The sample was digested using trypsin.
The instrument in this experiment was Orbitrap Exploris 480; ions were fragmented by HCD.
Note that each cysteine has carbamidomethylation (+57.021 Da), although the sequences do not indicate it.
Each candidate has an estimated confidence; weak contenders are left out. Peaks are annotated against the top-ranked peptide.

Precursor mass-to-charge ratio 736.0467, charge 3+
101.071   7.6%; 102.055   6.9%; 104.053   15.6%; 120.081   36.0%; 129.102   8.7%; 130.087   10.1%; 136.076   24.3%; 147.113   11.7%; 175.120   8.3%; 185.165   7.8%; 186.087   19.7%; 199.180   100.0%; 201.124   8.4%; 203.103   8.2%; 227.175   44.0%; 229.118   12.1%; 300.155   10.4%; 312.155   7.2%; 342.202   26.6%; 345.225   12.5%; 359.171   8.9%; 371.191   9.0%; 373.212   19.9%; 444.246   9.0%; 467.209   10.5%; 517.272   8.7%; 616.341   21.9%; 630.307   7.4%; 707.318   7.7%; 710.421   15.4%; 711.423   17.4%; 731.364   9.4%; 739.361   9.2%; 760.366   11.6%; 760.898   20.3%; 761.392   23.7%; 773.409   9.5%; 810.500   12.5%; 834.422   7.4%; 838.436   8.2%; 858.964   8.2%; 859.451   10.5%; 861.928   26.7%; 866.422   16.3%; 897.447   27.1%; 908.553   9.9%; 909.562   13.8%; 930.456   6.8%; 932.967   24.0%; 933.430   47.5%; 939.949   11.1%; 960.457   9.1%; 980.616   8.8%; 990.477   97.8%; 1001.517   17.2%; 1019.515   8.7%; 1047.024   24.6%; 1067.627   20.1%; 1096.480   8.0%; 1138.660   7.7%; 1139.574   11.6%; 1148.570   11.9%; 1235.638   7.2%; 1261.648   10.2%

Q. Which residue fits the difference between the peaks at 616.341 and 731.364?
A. The match is aspartate (D): gap 115.023, residue mass 115.027.

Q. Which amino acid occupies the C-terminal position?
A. Arginine, written R.

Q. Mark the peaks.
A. 175.120: y1, 345.225: y3, 517.272: y5, 616.341: y6, 731.364: y7, 1235.638: y11, 760.898: y13^2, 861.928: y15^2, 897.447: y16^2, 932.967: y17^2, 990.477: y18^2, 1047.024: y19^2, 227.175: b2, 342.202: b3, 199.180: a2, 201.124: internal LD-CO, 229.118: internal LD, 300.155: internal LDA, 371.191: internal LDAA, 102.055: imm. E, 120.081: imm. F

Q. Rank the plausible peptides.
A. ILDAASDERPFLFDVGDAVR
Probability correct: 99%

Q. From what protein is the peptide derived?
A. Kinase inhibitor (RL2461, Q1MGG9, Rhizobium johnstonii), residues 201 to 220; the same sequence is also encoded elsewhere (other genes: 1).

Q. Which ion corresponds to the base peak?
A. The peak at m/z 199.180 is assigned to a2, which represents the first 2 residues (IL), charge 1+, minus CO.

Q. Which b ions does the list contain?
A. b2 and b3.

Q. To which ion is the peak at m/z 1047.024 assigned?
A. Identity of m/z 1047.024: y19^2 - the last 19 residues (LDAASDERPFLFDVGDAVR), charge 2+.